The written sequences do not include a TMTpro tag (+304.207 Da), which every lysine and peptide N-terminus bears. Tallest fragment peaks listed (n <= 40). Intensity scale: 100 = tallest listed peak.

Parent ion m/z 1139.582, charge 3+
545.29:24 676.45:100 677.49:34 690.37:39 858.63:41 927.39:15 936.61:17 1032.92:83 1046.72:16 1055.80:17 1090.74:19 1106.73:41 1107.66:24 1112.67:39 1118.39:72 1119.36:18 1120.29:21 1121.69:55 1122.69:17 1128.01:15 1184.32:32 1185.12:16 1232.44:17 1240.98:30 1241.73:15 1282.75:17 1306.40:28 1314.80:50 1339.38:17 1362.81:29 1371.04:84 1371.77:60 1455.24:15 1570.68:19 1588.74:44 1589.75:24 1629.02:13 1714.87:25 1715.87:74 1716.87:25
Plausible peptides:
- GGPPGQFHDNANGGQN(deam)GTVQEIM(ox)IPAGK, very low, 35%
- GGPPGQFHDNAN(deam)GGQNGTVQEIM(ox)IPAGK, very low, 35%
- GGPPGQFHDN(deam)ANGGQNGTVQEIM(ox)IPAGK, very low, 5%
- other, very low, 25%
The fragments leave the site open.
Annotation (top candidate):
m/z 676.45: y4
m/z 677.49: y4 iso1
m/z 927.39: b16++ or b7-H2O
m/z 936.61: y6
m/z 1055.80: b19++
m/z 1120.29: b20++
m/z 1184.32: b21++
m/z 1232.44: b22-H2O++ or b22-NH3++
m/z 1240.98: b22++
m/z 1314.80: b23++
m/z 1371.04: b24++
m/z 1455.24: b26++

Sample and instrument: Origin (species): Homo sapiens. Recorded for this sample: strain: HEK293T; material: cultured cells; extract: AHA-labelled newly synthesized proteins, streptavidin enrichment. The digestion used trypsin. The peptide ions were fragmented by CID; the mass spectrometer was Orbitrap Fusion Lumos. Fragment masses are of low resolution, good to about 0.5 m/z.